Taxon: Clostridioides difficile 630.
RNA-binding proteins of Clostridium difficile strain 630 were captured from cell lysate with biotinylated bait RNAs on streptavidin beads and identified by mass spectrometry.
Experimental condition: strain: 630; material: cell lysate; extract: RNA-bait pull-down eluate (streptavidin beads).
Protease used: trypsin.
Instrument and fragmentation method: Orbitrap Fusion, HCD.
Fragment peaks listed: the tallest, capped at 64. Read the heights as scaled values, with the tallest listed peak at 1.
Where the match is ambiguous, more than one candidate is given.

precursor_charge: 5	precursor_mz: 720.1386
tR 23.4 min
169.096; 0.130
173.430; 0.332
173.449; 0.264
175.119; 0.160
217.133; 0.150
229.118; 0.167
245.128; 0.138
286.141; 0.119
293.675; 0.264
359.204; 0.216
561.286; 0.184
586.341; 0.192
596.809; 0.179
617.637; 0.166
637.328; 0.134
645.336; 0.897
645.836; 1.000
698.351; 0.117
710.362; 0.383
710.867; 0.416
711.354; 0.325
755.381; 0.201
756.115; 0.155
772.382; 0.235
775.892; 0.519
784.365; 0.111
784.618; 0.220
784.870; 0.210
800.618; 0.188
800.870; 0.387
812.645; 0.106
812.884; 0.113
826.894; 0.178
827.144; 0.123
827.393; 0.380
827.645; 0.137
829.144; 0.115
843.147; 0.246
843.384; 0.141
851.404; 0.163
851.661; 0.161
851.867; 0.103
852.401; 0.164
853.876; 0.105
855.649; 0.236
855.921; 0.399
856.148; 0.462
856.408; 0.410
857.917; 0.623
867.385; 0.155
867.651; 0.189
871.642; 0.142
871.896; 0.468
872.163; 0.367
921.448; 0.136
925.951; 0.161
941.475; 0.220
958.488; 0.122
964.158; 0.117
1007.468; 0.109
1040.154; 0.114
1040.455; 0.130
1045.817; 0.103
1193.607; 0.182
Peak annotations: y(1) +R = 175.119 | y(3) +PS = 359.204 | y(5) +AR = 586.341 | y(5)^2 = 293.675 | y(10)^2 = 561.286 | y(11)^2 +A = 596.809 | y(12)^2 +P = 645.336 | y(14)^2 +NF = 775.892 | y(16)^2 +HY = 925.951 | y(16)^3 = 617.637 | b(2) +LD = 229.118 | b(3) +G = 286.141 | y(2)-17 = 245.128 | y(6)-17 = 698.351 | y(7)-17 = 755.381 | y(9)-17 = 941.475 | y(13)-17^2 = 710.362 | y(12)^2 isotope = 645.836 | y(13)-17^2 isotope = 710.867
Likeliest peptide: LDGLDEEENKRYM[+15.9949]HHYNFPAYSVGEARPSR [0.90]
Calculated monoisotopic mass: 3595.6539 Da
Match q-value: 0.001
Organism: Clostridioides difficile
Precursor neutral mass: 3595.657 Da